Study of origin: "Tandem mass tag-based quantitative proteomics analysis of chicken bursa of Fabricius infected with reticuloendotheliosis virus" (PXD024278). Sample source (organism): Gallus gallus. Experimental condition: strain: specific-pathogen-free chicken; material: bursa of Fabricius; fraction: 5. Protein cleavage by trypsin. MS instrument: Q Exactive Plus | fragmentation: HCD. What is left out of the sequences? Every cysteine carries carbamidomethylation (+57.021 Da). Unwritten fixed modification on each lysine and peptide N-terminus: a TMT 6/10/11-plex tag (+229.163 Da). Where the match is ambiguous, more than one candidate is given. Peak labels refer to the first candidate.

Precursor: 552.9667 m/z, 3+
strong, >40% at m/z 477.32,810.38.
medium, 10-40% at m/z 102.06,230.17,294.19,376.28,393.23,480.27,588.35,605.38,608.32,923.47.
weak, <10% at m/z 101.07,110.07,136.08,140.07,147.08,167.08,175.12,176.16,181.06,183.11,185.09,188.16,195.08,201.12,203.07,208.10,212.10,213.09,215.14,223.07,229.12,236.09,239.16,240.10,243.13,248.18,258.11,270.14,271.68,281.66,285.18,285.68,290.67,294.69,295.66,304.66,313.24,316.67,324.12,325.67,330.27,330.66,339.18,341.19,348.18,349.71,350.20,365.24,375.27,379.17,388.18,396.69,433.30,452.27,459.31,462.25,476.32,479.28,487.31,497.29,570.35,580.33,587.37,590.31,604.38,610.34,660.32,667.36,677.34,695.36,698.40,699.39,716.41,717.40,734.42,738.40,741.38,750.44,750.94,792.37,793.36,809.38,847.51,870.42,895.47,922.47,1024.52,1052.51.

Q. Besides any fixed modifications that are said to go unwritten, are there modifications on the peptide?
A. Negative.

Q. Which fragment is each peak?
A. 810.38 = b5 | 477.32 = y2 | 376.28 = y1 | 605.38 = y3 | 230.17 = tag ion | 588.35 = y3-NH3 | 608.32 = b3 | 923.47 = b6 | 393.23 = b1 | 102.06 = imm. E | 480.27 = b2 | 294.19 = y3-H2O^2 | 734.42 = y4 | 695.36 = b4 | 587.37 = y3-H2O | 716.41 = y4-H2O | 1052.51 = b7 | 101.07 = imm. Q | 240.10 = int EQ-H2O | 792.37 = b5-H2O | 201.12 = int DL-CO | 203.07 = int SD | 243.13 = int LE | 677.34 = b4-H2O | 580.33 = a3 | 462.25 = b2-H2O | 459.31 = y2-H2O | 717.40 = y4-NH3 | 365.24 = a1 | 239.16 = y2^2 | 793.36 = b5-NH3 | 215.14 = int LE-CO | 590.31 = b3-H2O | 895.47 = a6 | 667.36 = a4 | 452.27 = a2 | 258.11 = int EQ | 136.08 = imm. Y | 229.12 = int DL | 847.51 = y5

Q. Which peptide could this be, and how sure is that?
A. YSQSDLEQTK
Assignment confidence: 0.99

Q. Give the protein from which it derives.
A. Structural maintenance of chromosomes protein (SMC1, Q8AWB7), residues 714 to 723.

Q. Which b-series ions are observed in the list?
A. b1, b2, b3, b4, b5, b6 and b7.